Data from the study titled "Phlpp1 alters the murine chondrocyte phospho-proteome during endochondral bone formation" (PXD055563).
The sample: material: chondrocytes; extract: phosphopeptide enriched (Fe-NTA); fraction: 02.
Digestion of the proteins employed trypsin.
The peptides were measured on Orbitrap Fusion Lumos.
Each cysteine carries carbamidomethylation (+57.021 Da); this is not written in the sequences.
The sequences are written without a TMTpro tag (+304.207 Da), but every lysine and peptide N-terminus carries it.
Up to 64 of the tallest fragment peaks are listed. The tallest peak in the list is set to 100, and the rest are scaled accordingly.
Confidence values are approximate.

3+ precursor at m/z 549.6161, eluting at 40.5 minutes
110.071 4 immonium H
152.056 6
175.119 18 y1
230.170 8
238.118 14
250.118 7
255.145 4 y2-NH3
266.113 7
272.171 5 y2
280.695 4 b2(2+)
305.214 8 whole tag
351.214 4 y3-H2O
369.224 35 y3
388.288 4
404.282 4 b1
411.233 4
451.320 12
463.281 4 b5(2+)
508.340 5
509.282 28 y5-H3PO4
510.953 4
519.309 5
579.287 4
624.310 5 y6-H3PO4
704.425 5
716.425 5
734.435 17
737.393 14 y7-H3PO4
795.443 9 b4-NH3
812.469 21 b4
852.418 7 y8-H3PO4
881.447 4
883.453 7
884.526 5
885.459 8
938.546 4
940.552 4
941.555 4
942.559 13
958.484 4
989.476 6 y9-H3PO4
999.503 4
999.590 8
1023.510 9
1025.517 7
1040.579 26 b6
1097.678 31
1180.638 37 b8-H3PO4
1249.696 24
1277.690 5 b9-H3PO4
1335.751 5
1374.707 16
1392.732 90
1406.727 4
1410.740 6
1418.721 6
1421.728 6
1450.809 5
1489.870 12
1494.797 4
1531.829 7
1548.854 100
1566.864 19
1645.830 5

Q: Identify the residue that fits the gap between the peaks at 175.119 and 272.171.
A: gap=97.052; residue=proline (P); residue mass=97.053

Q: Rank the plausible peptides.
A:
1. VRHDLDAS[Phospho]PPR - 0.99

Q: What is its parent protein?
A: BUD13 homolog (Bud13, Q8R149), residues 231 to 241.

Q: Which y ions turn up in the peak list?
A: y1, y2 and y3.